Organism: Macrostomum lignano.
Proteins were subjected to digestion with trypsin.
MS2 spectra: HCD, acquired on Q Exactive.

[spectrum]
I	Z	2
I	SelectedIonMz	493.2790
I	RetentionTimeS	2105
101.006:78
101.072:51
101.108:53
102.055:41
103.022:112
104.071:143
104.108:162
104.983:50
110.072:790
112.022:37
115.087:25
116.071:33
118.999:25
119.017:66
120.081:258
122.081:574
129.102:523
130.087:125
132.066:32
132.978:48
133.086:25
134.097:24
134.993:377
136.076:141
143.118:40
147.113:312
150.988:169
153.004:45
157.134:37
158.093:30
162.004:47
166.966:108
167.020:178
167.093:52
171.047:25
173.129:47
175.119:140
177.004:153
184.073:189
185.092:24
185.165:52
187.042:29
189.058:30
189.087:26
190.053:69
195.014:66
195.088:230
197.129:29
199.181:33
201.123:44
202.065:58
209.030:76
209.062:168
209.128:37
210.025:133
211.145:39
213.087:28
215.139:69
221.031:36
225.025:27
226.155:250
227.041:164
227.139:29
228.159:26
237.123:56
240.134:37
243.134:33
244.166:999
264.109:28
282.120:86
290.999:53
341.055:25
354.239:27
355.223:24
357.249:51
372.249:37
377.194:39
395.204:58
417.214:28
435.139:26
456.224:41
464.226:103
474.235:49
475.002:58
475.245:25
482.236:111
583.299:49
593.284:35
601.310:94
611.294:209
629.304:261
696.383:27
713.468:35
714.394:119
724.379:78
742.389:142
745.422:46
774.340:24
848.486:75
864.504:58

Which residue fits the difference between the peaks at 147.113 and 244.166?
Spacing 97.053 -> proline (P), residue mass 97.053.

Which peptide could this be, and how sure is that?
- HGSLSFLPK | 0.99

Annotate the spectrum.
immonium K: 101.108
immonium H: 110.072
immonium F: 120.081
y(1)-H2O: 129.102
y(1)-NH3: 130.087
y(1): 147.113
a(2): 167.093
b(2): 195.088
y(2)-H2O: 226.155
y(2)-NH3: 227.139
y(2): 244.166
b(3)-H2O: 264.109
b(3): 282.120
y(3): 357.249
b(4)-H2O: 377.194
b(4): 395.204
b(5)-H2O: 464.226
b(5): 482.236
a(6): 601.310
b(6)-H2O: 611.294
b(6): 629.304
a(7): 714.394
b(7)-H2O: 724.379
b(7): 742.389
y(8): 848.486

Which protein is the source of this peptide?
60S ribosomal protein L3 (A0A1I8I8V1), residues 607 to 615; it is shared, with other genes numbering 6.